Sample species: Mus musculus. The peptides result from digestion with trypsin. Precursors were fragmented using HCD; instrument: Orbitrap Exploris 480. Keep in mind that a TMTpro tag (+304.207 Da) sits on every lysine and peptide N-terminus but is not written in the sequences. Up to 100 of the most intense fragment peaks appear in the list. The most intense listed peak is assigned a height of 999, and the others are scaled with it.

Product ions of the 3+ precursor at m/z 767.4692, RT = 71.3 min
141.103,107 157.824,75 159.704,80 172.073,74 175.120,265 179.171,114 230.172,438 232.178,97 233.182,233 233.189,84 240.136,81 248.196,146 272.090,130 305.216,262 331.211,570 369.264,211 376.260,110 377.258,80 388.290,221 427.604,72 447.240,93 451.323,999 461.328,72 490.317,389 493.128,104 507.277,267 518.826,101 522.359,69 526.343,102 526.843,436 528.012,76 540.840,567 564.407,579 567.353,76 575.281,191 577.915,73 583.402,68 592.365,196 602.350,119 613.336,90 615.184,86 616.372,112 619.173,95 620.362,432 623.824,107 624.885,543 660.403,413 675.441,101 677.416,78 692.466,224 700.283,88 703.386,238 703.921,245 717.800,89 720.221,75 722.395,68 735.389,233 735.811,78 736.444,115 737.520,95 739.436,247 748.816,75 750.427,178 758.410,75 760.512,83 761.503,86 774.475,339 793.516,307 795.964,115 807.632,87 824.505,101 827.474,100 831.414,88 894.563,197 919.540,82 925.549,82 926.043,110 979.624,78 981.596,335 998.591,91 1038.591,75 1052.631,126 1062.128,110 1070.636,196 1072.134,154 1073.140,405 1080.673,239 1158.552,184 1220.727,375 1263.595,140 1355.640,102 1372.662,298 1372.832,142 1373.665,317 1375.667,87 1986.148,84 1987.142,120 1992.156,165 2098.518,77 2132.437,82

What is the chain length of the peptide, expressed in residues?
The peptide is 13 residues long.

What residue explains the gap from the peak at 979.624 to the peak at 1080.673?
The gap amounts to 101.049; the matching residue is threonine (T) at residue mass 101.048.

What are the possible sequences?
KQNTPAASTTQLK (almost certain, 99%)

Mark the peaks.
ion	m/z
y1	451.32
y2	564.41
y3	692.47
y4	793.52
y5	894.56
y6	981.60
y7	1052.63
y9	1220.73
b1	737.52
b1 2+	369.26
b3	979.62
b3 2+	490.32
b4	1080.67
b4 2+	540.84
b6 2+	624.89
b7 2+	660.40
b8 2+	703.92
b12 2+	925.55
y3-NH3	675.44
y9-NH3 2+	602.35
b6-NH3 2+	616.37
b10-H2O 2+	795.96
int. PAA	240.14
intact tag	305.22
b12 2+ 13C	926.04

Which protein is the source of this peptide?
Coiled-coil and C2 domain-containing protein 1A (Cc2d1a, Q8K1A6), residues 445 to 457.

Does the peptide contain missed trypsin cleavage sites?
1, C-terminal to K1.

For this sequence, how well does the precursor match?
The error is +7.7 ppm relative to the theoretical m/z of 767.4633.